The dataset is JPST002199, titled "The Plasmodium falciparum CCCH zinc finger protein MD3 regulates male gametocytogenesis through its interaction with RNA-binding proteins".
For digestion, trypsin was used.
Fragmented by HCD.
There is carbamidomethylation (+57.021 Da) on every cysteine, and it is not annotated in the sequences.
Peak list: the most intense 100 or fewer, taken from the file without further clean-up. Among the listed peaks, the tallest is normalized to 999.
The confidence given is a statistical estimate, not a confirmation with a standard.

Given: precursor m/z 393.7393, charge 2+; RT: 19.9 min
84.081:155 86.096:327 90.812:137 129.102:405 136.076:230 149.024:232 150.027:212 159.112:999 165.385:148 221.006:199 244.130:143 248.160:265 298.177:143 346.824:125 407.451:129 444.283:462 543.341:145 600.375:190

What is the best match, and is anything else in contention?
SVGVPVTK
Probability correct: 99%

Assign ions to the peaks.
159.112 → a2
444.283 → y4
129.102 → y1-H2O
248.160 → y2
600.375 → y6
84.081 → imm K-NH3
298.177 → internal-PVT
244.130 → b3

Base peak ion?
m/z 159.112, ion a2, the first 2 residues (SV), charge 1+, minus CO.

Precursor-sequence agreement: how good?
With a calculated m/z of 393.7396, the error comes to -0.8 ppm.

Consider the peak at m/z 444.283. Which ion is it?
The annotation at m/z 444.283 is y4, which stands for the last 4 residues (PVTK), charge 1+.